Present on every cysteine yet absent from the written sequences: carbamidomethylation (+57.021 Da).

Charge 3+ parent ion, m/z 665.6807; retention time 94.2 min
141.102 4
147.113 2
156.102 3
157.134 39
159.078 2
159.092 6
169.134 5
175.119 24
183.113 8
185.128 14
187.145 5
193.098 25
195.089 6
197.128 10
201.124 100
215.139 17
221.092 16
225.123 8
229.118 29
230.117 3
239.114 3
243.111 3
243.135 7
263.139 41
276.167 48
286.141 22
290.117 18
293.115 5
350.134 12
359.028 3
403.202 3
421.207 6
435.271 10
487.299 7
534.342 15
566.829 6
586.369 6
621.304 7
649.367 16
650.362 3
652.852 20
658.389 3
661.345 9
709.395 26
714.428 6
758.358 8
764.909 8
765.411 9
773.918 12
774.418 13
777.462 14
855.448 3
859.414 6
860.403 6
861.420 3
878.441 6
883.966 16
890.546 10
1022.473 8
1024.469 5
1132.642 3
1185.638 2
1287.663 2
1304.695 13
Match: DLGYELGDNQLKDVFIR (almost certain)
Mods: none; Formula: C89H139N23O29; Precursor error: +4.7 ppm; Backbone bonds with an ion: 12 of 16; Source protein: 2-isopropylmalate synthase (leuA, A1B9A2); Position in protein: 344-360; Species: Paracoccus denitrificans; Neutral mass: 1994.020 Da
Fragment annotation:
141.102 4 ?
147.113 2 ?
156.102 3 ?
157.134 39 ?
159.078 2 ?
159.092 6 ?
169.134 5 ?
175.119 24 y1
183.113 8 ?
185.128 14 ?
187.145 5 ?
193.098 25 int GY-CO
195.089 6 ?
197.128 10 ?
201.124 100 a2
215.139 17 int EL-CO
221.092 16 int GY
225.123 8 int EL-H2O
229.118 29 b2
230.117 3 ?
239.114 3 ?
243.111 3 int NQ
243.135 7 int EL
263.139 41 ?
276.167 48 ?
286.141 22 b3
290.117 18 ?
293.115 5 int YE
350.134 12 int GYE
359.028 3 ?
403.202 3 ?
421.207 6 ?
435.271 10 y3
487.299 7 ?
534.342 15 y4
566.829 6 y9²⁺
586.369 6 ?
621.304 7 ?
649.367 16 y5
650.362 3 ?
652.852 20 y11²⁺
658.389 3 ?
661.345 9 ?
709.395 26 y12²⁺
714.428 6 ?
758.358 8 ?
764.909 8 y13-H2O²⁺
765.411 9 y13-H2O²⁺ isotope
773.918 12 y13²⁺
774.418 13 y13²⁺ isotope
777.462 14 y6
855.448 3 y14²⁺
859.414 6 ?
860.403 6 ?
861.420 3 ?
878.441 6 ?
883.966 16 y15²⁺
890.546 10 y7
1022.473 8 ?
1024.469 5 ?
1132.642 3 y9
1185.638 2 ?
1287.663 2 y11-NH3
1304.695 13 y11
Apparently also in the isolation window: AIQTLLGHADLGTTEIYTHVMDTR/4 at m/z 664.84, with 185.128 = b2, 276.167 = y2, 621.304 = y5, 758.358 = y6, 859.414 = y7, 1022.473 = y8

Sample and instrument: The sample analysed here came from Paracoccus denitrificans PD1222. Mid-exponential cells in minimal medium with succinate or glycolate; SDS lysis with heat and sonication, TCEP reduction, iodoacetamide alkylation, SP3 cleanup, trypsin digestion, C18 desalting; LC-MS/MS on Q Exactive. Experimental condition: strain: PD1222; material: cells; time: mid-exponential phase; extract: SDS lysate, tryptic peptides (SP3). Proteins were digested with trypsin. Data were collected on Q Exactive.